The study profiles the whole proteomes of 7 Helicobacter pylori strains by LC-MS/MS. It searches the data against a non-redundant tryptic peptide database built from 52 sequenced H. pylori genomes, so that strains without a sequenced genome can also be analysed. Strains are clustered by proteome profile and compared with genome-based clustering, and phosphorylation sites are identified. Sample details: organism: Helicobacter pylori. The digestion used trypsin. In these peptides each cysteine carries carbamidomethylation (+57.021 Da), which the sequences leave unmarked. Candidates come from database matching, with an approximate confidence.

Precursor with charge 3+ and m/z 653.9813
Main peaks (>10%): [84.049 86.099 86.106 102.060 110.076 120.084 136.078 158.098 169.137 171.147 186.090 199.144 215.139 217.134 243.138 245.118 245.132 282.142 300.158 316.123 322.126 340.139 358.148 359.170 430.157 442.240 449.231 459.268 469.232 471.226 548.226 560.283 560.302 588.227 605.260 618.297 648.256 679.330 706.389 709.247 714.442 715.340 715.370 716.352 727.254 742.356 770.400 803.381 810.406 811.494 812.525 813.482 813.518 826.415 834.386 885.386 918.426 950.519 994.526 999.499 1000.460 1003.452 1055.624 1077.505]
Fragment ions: 199.144 -> b2 +VV, 803.381 -> b7, 810.406 -> y6-H2O, 171.147 -> a2, 86.099 -> Imm-L/I
Interpretation: VVFDLNDTEVEPFLWH
Confidence: 60%
Observed mass: 1958.922 Da